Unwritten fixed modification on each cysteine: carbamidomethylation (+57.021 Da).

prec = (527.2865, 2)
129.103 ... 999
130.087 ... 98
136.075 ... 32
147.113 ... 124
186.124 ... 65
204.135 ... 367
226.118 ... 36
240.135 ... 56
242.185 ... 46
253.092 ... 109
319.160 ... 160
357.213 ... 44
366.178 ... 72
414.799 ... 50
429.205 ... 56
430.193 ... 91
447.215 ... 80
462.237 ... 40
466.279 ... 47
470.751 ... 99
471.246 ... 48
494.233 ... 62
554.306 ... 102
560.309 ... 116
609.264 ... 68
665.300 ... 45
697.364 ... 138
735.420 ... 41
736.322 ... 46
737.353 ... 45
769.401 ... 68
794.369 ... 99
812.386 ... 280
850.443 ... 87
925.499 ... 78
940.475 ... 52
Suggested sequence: IKDHLQN(deam)GK
Posterior probability: 0.99
Formula: C45H76N14O15; Calculated monoisotopic mass: 1052.5615 Da; Backbone bonds with an ion: 8 of 8; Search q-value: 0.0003
Annotated peaks:
* 129.103 = y1-H2O
* 130.087 = y1-NH3
* 147.113 = y1
* 186.124 = y2-H2O
* 204.135 = y2
* 242.185 = b2
* 253.092 = int(DH)
* 319.160 = y3
* 357.213 = b3
* 366.178 = int(DHL)
* 430.193 = y4-NH3
* 447.215 = y4
* 462.237 = y8-NH3 2+
* 470.751 = y8 2+
* 494.233 = int(DHLQ)
* 560.309 = y5
* 697.364 = y6
* 735.420 = b6
* 794.369 = y7-H2O
* 812.386 = y7
* 850.443 = b7
* 940.475 = y8

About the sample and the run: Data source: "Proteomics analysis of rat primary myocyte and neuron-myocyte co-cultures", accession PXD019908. Sampled organism(s): Rattus norvegicus. Sample conditions: material: neonatal cardiomyocyte and sympathetic neuron co-culture cells; treatment: co-culture with sympathetic stellate neurons. The protease here was trypsin. The data come from Q Exactive.